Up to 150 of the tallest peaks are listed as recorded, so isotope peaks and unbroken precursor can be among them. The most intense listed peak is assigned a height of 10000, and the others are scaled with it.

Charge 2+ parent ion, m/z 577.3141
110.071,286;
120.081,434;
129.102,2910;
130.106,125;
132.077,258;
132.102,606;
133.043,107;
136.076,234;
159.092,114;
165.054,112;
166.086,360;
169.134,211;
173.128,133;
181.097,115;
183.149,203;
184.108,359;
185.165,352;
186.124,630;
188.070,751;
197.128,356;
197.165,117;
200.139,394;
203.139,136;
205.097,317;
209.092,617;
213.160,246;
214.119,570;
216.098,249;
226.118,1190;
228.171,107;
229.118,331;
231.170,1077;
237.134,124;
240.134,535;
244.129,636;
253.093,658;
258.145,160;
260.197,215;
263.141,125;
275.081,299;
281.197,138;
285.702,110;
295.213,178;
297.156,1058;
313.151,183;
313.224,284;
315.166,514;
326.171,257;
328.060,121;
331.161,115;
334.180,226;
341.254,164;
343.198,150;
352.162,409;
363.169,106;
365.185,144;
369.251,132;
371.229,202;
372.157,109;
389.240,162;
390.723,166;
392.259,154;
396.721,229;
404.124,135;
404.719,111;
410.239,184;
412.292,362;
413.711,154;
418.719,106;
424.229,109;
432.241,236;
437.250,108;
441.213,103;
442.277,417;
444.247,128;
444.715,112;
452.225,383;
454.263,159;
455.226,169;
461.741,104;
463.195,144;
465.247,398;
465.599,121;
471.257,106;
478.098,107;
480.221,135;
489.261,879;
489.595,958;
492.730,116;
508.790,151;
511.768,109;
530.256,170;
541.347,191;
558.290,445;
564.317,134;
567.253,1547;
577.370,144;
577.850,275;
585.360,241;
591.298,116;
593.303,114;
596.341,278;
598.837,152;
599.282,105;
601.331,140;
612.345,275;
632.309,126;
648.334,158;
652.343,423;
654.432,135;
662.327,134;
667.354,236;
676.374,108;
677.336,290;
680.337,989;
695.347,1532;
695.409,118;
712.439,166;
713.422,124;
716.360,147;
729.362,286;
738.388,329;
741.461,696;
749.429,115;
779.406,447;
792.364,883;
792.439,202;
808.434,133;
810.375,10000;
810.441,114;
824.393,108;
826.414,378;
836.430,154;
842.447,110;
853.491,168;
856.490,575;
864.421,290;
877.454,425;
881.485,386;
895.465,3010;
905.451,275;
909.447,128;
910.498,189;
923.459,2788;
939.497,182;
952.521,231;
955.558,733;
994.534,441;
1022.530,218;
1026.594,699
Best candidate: DKSQVHDIVL
Conf.: 99%
Could also be: none
Chemical formula: C50H84N14O17; Calculated mass: 1152.6139 Da; Mass error: -0.2 ppm; Matched intensity: 45%; Cleavages seen: 8 of 9; Protein: Heat shock protein hsp-1 (hsp-1, P09446); Observed mass: 1152.614 Da; Termini: one end was not made by the enzyme; Order taken from the database: D1-K2
Peak identities: y1 = 132.102; y2 = 231.170; y5 = 596.341; y6 = 695.409; y8 = 910.498; b2 = 244.129; b3 = 331.161; b5 = 558.290; b6 = 695.347; b7 = 810.375; b8 = 923.459; b9 = 1022.530; b9^2 = 511.768; y2-H2O = 213.160; b2-H2O = 226.118; b3-H2O = 313.151; b4-H2O = 441.213; b6-H2O = 677.336; b7-H2O = 792.364; b8-H2O = 905.451; a6 = 667.354; a8 = 895.465; a9 = 994.534; int. SQV-H2O = 297.156; int. SQV = 315.166; int. VHD = 352.162; int. SQVH = 452.225; int. VHDI = 465.247; int. QVHD = 480.221; H immonium = 110.071

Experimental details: The sample under study is from Caenorhabditis elegans. Recorded for this sample: strain: syp-4::ha(ie29); gfp::cosa-1(meIs8); genotype: HA-tagged SYP-4, GFP-tagged COSA-1; material: meiotic nuclei from germline; time: young adult (48 hours after L1); medium: peptone-enriched nematode growth medium with E. coli OP50; treatment: bait: anti-HA antibody (SYP-4::HA); extract: anti-HA immunoprecipitation, in-gel digestion. Digestion protease: chymotrypsin.